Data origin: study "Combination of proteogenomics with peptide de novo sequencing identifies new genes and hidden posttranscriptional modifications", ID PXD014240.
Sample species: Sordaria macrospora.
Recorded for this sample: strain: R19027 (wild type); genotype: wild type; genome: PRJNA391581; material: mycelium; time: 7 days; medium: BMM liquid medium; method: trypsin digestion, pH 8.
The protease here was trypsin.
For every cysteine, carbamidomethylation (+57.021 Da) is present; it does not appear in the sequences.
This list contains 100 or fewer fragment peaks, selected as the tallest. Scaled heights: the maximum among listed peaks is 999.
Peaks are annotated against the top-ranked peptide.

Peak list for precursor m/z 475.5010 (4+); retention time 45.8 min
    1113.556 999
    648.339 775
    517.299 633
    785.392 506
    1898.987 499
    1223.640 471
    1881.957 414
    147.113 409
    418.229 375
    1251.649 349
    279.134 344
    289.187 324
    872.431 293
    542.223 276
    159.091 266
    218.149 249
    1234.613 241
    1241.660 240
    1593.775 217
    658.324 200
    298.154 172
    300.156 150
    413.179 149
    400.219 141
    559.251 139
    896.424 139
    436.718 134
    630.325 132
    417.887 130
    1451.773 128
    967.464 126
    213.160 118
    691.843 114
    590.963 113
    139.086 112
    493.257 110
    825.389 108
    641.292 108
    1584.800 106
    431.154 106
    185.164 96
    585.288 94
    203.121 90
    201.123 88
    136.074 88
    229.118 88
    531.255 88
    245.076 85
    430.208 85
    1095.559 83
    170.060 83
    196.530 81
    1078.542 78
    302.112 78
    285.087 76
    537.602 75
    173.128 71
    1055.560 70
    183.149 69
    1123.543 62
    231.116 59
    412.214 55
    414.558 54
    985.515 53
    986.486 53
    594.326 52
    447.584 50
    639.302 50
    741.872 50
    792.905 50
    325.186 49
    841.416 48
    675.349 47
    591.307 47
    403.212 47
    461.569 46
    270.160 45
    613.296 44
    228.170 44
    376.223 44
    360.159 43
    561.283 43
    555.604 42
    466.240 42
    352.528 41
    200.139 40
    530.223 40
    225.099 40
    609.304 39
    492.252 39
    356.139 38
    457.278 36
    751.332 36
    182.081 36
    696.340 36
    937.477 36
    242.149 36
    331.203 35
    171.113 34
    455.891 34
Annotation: 147.11: y1 +K, 218.15: y2 +A, 289.19: y3 +A, 418.23: y4 +E, 517.30: y5 +V, 648.34: y6 +M, 785.39: y7 +H, 872.43: y8 +S, 436.72: y8^2, 985.52: y9 +L, 493.26: y9^2, 1113.56: y11 +GA, 1241.66: y12 +K, 414.56: y12^3, 447.58: y13^3 +V, 1584.80: y15 +DE, 792.91: y15^2, 590.96: y16^3 +W, 430.21: b3 +KWD, 559.25: b4 +E, 658.32: b5 +V, 1251.65: b11, 417.89: b11^3, 691.84: b12^2 +M, 461.57: b12^3, 537.60: b14^3 +VE, 841.42: b15^2 +A, 561.28: b15^3, 200.14: y2-18, 201.12: y2-17, 400.22: y4-18, 630.33: y6-18, 1095.56: y11-18, 1223.64: y12-18, 1451.77: y14-18, 298.15: b2-17, 413.18: b3-17, 542.22: b4-17, 641.29: b5-17, 1234.61: b11-17, 1593.78: b14-17, 531.26: a4, 1898.99: parent, 203.12: internal MV-28, 225.10: internal SH, 228.17: internal VK, 229.12: internal EV, 231.12: internal MV, 242.15: internal GAL, 245.08: internal DE, 300.16: internal VEA, 302.11: internal WD, 356.14: internal SHM, 360.16: internal MVE, 431.15: internal WDE, 530.22: internal WDEV, 159.09: Imm-W
Putative peptide: KWDEVKGALSHMVEAAK (prob. 99%)
Modifications: none
Formula: C84H135N23O25S
Calculated monoisotopic mass: 1897.9720 Da
Share of listed intensity explained: 76%
Backbone bonds with an ion: 15 of 16
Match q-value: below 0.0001
Protein: 5-methyltetrahydropteroyltriglutamate--homocysteine S-methyltransferase (SMACR_05345, A0A8S8ZWH3)
Protein positions: 743-759
Residues whose order the peaks leave open: G7-A8